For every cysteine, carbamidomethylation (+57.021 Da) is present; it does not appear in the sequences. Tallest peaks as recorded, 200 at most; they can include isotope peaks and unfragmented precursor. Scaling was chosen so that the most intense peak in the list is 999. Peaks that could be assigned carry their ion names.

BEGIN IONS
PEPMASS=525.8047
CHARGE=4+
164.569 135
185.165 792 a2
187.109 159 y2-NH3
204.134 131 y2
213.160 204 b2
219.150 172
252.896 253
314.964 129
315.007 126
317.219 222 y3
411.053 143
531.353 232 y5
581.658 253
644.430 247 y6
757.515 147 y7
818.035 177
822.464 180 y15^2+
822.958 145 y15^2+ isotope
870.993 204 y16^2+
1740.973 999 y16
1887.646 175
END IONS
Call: IVFPAAKDEDKELITIIGK (good, 90%)
Formula: C97H162N22O29 | Calculated monoisotopic mass: 2099.1878 Da | Explained intensity: 70% | Backbone bonds with an ion: 8 of 18 | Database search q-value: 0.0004 | From protein: K Homology domain-containing protein (NEMVEDRAFT_v1g211503, A7SFJ6) | Observed mass: 2099.190 Da | Order not fixed by the main ion series: I1-V2, A5-E12, T15-I16, G18-K19

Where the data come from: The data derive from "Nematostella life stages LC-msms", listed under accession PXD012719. Taxonomy: Nematostella vectensis. Cleavage enzyme: trypsin. Recorded on Q Exactive. Where isotope peaks gave a fragment's charge, it was converted to its singly charged m/z.